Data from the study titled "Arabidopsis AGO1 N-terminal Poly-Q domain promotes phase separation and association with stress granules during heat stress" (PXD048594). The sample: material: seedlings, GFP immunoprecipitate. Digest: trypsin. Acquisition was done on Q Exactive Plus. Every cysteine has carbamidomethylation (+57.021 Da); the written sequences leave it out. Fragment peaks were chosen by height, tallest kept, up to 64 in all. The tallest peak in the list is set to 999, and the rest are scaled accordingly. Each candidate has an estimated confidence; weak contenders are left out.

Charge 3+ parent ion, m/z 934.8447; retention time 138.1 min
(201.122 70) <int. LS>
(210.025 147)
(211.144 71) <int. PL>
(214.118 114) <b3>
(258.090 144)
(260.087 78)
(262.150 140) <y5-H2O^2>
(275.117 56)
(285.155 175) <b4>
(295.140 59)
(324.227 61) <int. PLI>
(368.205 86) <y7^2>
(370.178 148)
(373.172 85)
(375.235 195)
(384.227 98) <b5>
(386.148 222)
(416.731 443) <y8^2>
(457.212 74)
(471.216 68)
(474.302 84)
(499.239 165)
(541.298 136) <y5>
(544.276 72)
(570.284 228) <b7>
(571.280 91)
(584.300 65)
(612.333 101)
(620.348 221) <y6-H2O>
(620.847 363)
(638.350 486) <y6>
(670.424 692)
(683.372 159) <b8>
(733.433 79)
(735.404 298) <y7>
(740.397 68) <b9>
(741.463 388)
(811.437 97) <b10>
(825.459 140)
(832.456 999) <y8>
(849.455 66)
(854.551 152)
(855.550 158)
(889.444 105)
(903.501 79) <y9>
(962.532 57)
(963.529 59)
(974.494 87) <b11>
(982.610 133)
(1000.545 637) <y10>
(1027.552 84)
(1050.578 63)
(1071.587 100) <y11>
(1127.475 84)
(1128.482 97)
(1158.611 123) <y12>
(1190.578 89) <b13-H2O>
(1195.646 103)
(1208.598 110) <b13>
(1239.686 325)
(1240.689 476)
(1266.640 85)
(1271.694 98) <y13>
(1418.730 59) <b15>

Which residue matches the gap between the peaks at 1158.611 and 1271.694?
The residue matching the gap of 113.083 is leucine or isoleucine (L/I), residue mass 113.084.

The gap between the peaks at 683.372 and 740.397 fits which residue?
Taking the difference yields 57.025, in agreement with glycine (G), residue mass 57.021.

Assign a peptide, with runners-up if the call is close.
  AAAAVDAIGAYFSPLILSAPAPPPPPAEK (almost certain, 99%)

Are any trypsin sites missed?
None.

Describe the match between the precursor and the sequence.
The computed m/z is 934.8407; the error is therefore +4.2 ppm.